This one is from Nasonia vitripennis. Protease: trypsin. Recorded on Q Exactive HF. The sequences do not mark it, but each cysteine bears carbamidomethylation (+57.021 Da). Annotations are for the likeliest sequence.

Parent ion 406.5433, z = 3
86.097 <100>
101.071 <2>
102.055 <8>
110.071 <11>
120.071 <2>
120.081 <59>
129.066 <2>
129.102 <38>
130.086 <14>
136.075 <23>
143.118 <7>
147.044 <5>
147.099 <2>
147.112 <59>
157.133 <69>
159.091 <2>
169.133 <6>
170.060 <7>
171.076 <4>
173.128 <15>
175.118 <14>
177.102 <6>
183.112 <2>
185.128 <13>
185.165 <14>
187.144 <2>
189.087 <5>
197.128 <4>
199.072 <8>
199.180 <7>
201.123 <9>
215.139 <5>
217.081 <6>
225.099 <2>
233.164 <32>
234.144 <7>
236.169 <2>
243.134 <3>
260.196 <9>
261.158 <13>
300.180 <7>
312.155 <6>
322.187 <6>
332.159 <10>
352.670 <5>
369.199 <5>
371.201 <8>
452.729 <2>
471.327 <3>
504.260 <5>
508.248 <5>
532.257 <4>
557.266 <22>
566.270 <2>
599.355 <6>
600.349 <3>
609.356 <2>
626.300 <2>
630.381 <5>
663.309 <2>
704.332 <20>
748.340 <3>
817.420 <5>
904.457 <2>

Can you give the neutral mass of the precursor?
From (m/z − 1.00728) × 3 we get 1216.608 Da.

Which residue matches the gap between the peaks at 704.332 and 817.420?
For a gap of 113.088, the match is leucine or isoleucine (L/I), with residue mass 113.084.

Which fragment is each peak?
147.112  y_1 +K
234.144  y_2 +S
371.201  y_3 +H
557.266  y_5 +GE
704.332  y_6 +F
352.670  y_6++
817.420  y_7 +L
904.457  y_8 +S
452.729  y_8++
185.128  b_2 +AI
129.102  y_1-H2O
130.086  y_1-NH3
177.102  y_3-H2O++
508.248  y_9-H2O++
157.133  a_2
173.128  internal-SL-CO
183.112  internal-SL-H2O
189.087  internal-ES-CO
199.072  internal-ES-H2O
201.123  internal-SL
215.139  internal-IE-CO
217.081  internal-ES
225.099  internal-HS
233.164  internal-LF-CO
243.134  internal-IE
261.158  internal-LF
86.097  immonium L/I
102.055  immonium E
110.071  immonium H
120.081  immonium F

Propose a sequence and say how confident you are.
{"AIESLFGEHSK": "high"}

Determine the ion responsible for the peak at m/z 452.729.
Assignment for m/z 452.729: y_8++, i.e. the last 8 residues (SLFGEHSK), charge 2+.

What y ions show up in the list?
y1, y2, y3, y5, y6, y7 and y8.

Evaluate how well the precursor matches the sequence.
The calculated value is m/z 406.5435, and the resulting error is -0.6 ppm.

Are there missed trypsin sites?
None were missed.